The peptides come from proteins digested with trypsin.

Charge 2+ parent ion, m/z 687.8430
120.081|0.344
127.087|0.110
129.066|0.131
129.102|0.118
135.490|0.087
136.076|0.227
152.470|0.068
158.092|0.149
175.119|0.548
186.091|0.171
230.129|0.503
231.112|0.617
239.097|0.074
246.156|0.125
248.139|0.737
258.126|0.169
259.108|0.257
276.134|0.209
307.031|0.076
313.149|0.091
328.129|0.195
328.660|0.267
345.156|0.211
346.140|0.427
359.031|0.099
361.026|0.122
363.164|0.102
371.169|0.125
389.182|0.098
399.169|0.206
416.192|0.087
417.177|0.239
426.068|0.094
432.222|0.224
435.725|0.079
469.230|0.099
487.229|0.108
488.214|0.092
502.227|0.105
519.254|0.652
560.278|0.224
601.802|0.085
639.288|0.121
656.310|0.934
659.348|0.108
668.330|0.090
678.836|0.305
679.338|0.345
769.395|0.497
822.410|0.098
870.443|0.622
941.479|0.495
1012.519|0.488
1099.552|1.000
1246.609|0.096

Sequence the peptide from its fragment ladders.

Precursor at m/z 687.8430 and 2+, hence neutral mass 1373.671 Da.

Reading the y ions from the C-terminus, with water plus a proton (19.018) as the start:
y1 175.119: +156.101 = R
y(n) 432.222: +257.103 = a mass that would fit A + W, or E + Q
y(n) 519.254: +87.032 = S
y(n) 656.310: +137.056 = H
y(n) 769.395: +113.085 = L/I
y(n) 870.443: +101.048 = T
y(n) 941.479: +71.036 = A
y(n) 1012.519: +71.040 = A
y(n) 1099.552: +87.033 = S
y(n) 1246.609: +147.057 = F
Whole peptide (MH+) minus the last y ion: 128.07 = Q

In the b series, reading runs from the N-terminus and begins at a proton (1.007):
b2 276.134: +275.127 = a mass that would fit F + Q, or K + M(+15.99)
b3 363.164: +87.030 = S

Sequence with mass gaps: QFSAATLHS<gap 257.103>R. L = Leu or Ile.

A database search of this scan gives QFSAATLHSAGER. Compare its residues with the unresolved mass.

AGE weighs 257.101, for the gap of 257.103.
Whole peptide: calculated 1373.669 Da, measured 1373.671.

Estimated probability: 99%
Interpreted peaks:
ion	m/z
y1+	175.119
y4+	432.222
y5+	519.254
y6+	656.310
y6++	328.660
y7+	769.395
y8+	870.443
y8++	435.725
y9+	941.479
y10+	1012.519
y11+	1099.552
y12+	1246.609
b2+	276.134
b3+	363.164
y1-NH3+	158.092
y5-NH3+	502.227
y6-NH3+	639.288
b2-H2O+	258.126
b2-NH3+	259.108
b3-H2O+	345.156
b3-NH3+	346.140
b4-H2O+	416.192
b4-NH3+	417.177
b5-H2O+	487.229
b5-NH3+	488.214
a2+	248.139
precursor-H2O++	678.836
int AG	129.066
imm F	120.081
precursor-H2O++ isotope	679.338